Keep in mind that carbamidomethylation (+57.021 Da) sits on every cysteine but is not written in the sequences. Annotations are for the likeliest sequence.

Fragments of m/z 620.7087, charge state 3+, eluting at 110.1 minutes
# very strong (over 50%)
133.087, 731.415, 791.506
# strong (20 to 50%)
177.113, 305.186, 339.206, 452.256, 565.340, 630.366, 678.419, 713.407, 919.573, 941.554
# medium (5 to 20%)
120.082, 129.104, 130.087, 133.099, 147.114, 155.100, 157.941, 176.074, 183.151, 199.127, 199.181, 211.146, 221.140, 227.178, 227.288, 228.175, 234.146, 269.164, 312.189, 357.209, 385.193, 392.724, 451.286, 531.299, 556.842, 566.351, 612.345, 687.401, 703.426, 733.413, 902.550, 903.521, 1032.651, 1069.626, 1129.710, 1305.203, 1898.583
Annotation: [(147.114, "y1+"), (234.146, "y2+"), (305.186, "y3+"), (452.256, "y4+"), (565.340, "y5+"), (678.419, "y6+"), (791.506, "y7+"), (919.573, "y8+"), (1032.651, "y9+"), (1129.710, "y10+"), (531.299, "b5+"), (630.366, "b6+"), (731.415, "b7+"), (941.554, "b9+"), (1069.626, "b10+"), (129.104, "y1-H2O+"), (130.087, "y1-NH3+"), (902.550, "y8-NH3+"), (451.286, "y8-H2O++"), (556.842, "y10-NH3++"), (612.345, "b6-H2O+"), (713.407, "b7-H2O+"), (357.209, "b7-H2O++"), (703.426, "a7+"), (183.151, "PL-CO internal"), (199.181, "LL-CO internal"), (211.146, "PL internal"), (227.178, "LL internal"), (339.206, "PLQ internal"), (120.082, "immonium F")]
Top hit: KGMTLVTPLQLLLFASK (99%)
Modified residues: none
Molecular formula: C87H150N20O22S
Precursor error: +4.7 ppm
Explained intensity: 68%
Bond coverage: 12 of 16
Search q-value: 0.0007
Protein match: ATP-dependent RNA helicase A (DHX9, Q08211)
Protein's organism: Homo sapiens
Termini: one end was not made by the enzyme
Order not fixed by the main ion series: K1-L5

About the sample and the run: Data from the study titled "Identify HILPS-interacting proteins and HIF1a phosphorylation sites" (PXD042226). The material is from Homo sapiens. The sample: material: RNA pull-down eluate; treatment: bait: biotinylated sense HILPS RNA. Proteolysis: trypsin. Acquired on Q Exactive with HCD.